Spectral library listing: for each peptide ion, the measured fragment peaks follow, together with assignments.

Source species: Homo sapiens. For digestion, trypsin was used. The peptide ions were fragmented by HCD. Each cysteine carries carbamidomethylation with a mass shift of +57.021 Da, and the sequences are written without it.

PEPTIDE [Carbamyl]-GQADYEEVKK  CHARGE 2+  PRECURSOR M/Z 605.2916
84.045	7.0 imm E-H2O;
84.081	22.4 imm K-NH3;
86.097	28.0;
95.721	3.7;
101.034	16.1 b1;
101.071	22.5 imm Q;
110.071	7.0;
112.702	3.5;
114.837	4.5;
118.061	18.4;
120.080	16.6;
129.066	7.4;
129.102	40.5 y1-H2O;
130.086	16.8 y1-NH3;
136.075	10.1 imm Y;
141.065	4.6;
147.113	33.7 y1;
158.093	4.5;
175.118	18.2;
183.149	8.1;
186.088	39.8;
203.101	4.3;
224.749	4.3;
229.093	67.2 b2;
231.097	6.3;
232.142	4.6;
244.165	4.4;
246.156	100.0;
251.813	4.7;
254.149	5.3;
255.144	4.6;
256.904	4.7;
257.123	5.2;
272.169	25.4;
275.206	25.4 y2;
283.103	6.7 b3-NH3;
283.137	6.1;
291.164	9.0;
300.129	6.1 b3;
374.275	8.0 y3;
380.694	5.8;
415.154	6.9 b4;
490.212	4.8;
503.282	67.1;
529.166	5.2;
539.289	5.1;
546.265	8.8 y9-H2O 2+;
546.758	18.0 y9-NH3 2+;
552.265	6.0;
566.266	9.9;
575.271	7.3;
583.267	8.0;
583.778	25.6;
588.267	20.2;
589.232	6.1;
596.776	27.5 p-NH3 2+;
597.266	17.3;
641.286	4.8;
707.262	8.8 b6;
739.329	8.9;
760.372	18.2;
795.411	25.8;
803.862	5.5;
893.385	8.6;
910.451	43.9 y7;
911.432	18.0;
981.491	53.2 y8
Certainty: 99%

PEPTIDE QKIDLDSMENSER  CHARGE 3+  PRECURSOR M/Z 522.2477
129.102	15.0;
130.086	3.4;
136.076	5.2;
143.081	6.7;
147.113	4.8;
158.092	2.8 y1-NH3;
175.119	19.1 y1;
191.085	7.8 int. SM-CO;
197.128	4.3;
201.123	5.2 int. ID-CO;
202.082	3.4 int. NS;
203.066	2.4 int. DS;
208.063	2.5;
210.079	2.8;
215.138	2.9;
219.080	4.3 int. SM;
226.082	2.7;
229.118	6.4 int. ID;
233.095	2.8 int. ME-CO;
233.128	6.7;
239.150	7.2 b2-H2O;
240.134	8.4 b2-NH3;
257.159	2.6 b2;
261.090	3.5 int. ME;
284.009	4.0;
291.118	3.1;
292.128	3.4;
299.061	2.7;
300.061	2.5;
301.059	4.6;
302.057	2.3;
304.161	6.4 y2;
315.186	5.7;
335.206	2.6;
348.190	3.5 b6-H2O 2+;
353.217	4.0 b3-NH3;
355.161	5.9;
365.707	3.2;
370.243	2.8 b3;
374.164	2.9 y3-NH3;
382.702	3.6;
389.180	7.3;
391.193	20.2 y3;
391.705	4.3 b7-H2O 2+;
403.267	2.4;
410.222	6.8;
410.718	7.3;
411.215	3.5;
419.225	6.7;
450.236	2.6;
457.225	2.9 b8-H2O 2+;
467.260	4.1 b4-H2O;
468.245	14.5 b4-NH3;
483.253	2.8;
485.269	3.3 b4;
487.227	2.6 y4-H2O;
488.209	11.4 y4-NH3;
505.236	68.4 y4;
524.250	2.9;
537.264	2.7;
552.244	10.7;
553.335	2.6;
555.277	2.5;
563.295	2.2;
565.262	2.2;
580.345	3.5 b5-H2O;
581.332	7.2 b5-NH3;
583.277	2.6;
598.354	2.4 b5;
599.242	4.7;
601.322	2.7;
616.267	19.4 y5-H2O;
617.258	18.1 y5-NH3;
629.361	21.5;
633.342	2.2;
634.278	100.0 y5;
645.250	2.2;
661.306	2.5;
669.324	2.7;
670.304	2.4;
678.345	3.5;
687.326	2.5;
695.373	6.3 b6-H2O;
696.362	8.0 b6-NH3;
713.380	4.8 b6;
720.334	12.2;
730.407	6.8;
764.385	2.4;
765.309	19.6 y6;
782.404	14.3 b7-H2O;
783.396	11.6 b7-NH3;
800.416	9.6 b7;
823.431	2.7;
833.414	2.7;
835.333	2.3 y7-NH3;
843.491	2.6;
852.351	17.8 y7;
913.442	2.7 b8-H2O;
967.384	3.7 y8;
1011.580	3.3
Certainty: 99%

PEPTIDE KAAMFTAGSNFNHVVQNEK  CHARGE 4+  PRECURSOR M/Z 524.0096
110.071	8.8 imm H;
120.081	46.4 imm F;
129.102	18.3 y1-H2O;
130.086	3.4 y1-NH3;
145.096	6.4;
147.112	9.0 y1;
185.164	77.8;
204.133	9.3;
213.159	85.9;
231.112	3.4;
231.148	2.8;
255.018	3.0;
258.144	7.8 y2-H2O;
271.175	7.5 b3;
276.155	6.3 y2;
284.008	3.0;
294.153	2.9;
302.666	10.3;
312.228	28.0;
316.663	17.0 b6-H2O 2+;
325.669	3.5 b6 2+;
329.672	8.8;
338.185	8.2;
344.911	3.1;
352.181	3.4 b7-H2O 2+;
354.212	6.7;
370.173	5.9;
384.166	6.6;
385.188	3.1 b4-NH3;
387.270	6.2;
390.198	14.7 y3;
402.216	31.0 b4;
416.732	3.5;
417.233	6.2;
426.713	11.3;
427.218	13.1;
441.211	2.9;
447.255	8.7;
448.257	11.5;
464.935	8.2;
473.286	3.0;
483.216	3.0;
484.252	3.1 y8 2+;
485.253	3.2;
500.244	3.4 y4-H2O;
500.355	8.3;
501.227	12.8 y4-NH3;
507.970	2.8;
515.251	3.2;
515.499	2.9;
518.254	9.7 y4;
520.991	3.2;
521.285	3.5 a5;
531.271	7.5 b5-H2O;
549.284	39.9 b5;
557.786	8.2 y9 2+;
563.285	5.7;
564.280	3.9;
601.404	9.3;
606.299	11.7 y10-NH3 2+;
606.792	7.0;
614.806	19.7 y10 2+;
617.321	28.1 y5;
619.307	21.9;
620.305	44.4;
621.307	56.0;
632.317	27.1 b6-H2O;
650.330	24.9 b6;
657.275	3.0;
658.325	15.7 y11 2+;
669.809	6.0;
677.827	8.8 y12-H2O 2+;
678.321	23.0 y12-NH3 2+;
680.351	3.3;
686.832	67.9 y12 2+;
688.434	31.8;
713.341	6.5 y13-H2O 2+;
713.836	10.4 y13-NH3 2+;
716.391	19.6 y6;
722.350	34.2 y13 2+;
732.384	12.1;
733.390	38.2;
734.391	68.9;
756.339	3.8;
767.323	13.2;
772.872	8.3 y14 2+;
816.458	3.1;
827.384	3.5;
831.454	8.3;
832.457	44.1;
833.460	100.0;
837.402	2.9 y15-H2O 2+;
853.446	13.0 y7;
855.402	7.3;
926.438	3.4;
946.540	10.6;
967.494	9.5 y8;
983.457	2.9;
1054.506	2.9;
1097.512	2.9
Certainty: 99%